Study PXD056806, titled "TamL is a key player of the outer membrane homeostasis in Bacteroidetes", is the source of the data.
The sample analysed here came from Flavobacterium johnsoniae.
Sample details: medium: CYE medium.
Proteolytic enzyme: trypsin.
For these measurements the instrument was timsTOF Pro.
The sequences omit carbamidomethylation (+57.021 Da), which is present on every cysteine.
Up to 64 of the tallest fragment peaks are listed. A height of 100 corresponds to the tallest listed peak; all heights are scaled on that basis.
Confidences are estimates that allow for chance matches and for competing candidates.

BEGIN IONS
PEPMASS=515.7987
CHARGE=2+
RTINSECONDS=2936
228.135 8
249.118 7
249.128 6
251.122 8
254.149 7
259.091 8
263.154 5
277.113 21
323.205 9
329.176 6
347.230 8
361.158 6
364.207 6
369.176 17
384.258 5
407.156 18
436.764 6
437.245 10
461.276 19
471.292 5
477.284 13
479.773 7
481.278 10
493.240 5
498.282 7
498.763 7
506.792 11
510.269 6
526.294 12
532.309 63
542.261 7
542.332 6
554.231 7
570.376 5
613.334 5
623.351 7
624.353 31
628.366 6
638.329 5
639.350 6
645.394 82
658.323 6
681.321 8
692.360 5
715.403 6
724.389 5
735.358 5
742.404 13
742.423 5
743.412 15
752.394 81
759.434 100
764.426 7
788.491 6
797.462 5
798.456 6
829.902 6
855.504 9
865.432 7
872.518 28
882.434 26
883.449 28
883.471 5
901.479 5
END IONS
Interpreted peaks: 228.135 (int. IN), 254.149 (b3-H2O), 323.205 (y6(2+)), 347.230 (y3), 369.176 (b4-NH3), 436.764 (y8(2+)), 461.276 (y4), 481.278 (b5-H2O), 506.792 (p-H2O(2+)), 532.309 (y5), 628.366 (y6-NH3), 645.394 (y6), 742.404 (y7-NH3), 759.434 (y7), 797.462 (b8), 855.504 (y8-NH3), 872.518 (y8)
Proposed peptide: GTINLANLSK
Chance of being right: 99%
Modifications: none
Monoisotopic mass: 1029.5819 Da
Intensity explained: 45%
Cleavages seen: 7 of 9
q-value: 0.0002
Order taken from the database: G1-T2, S9-K10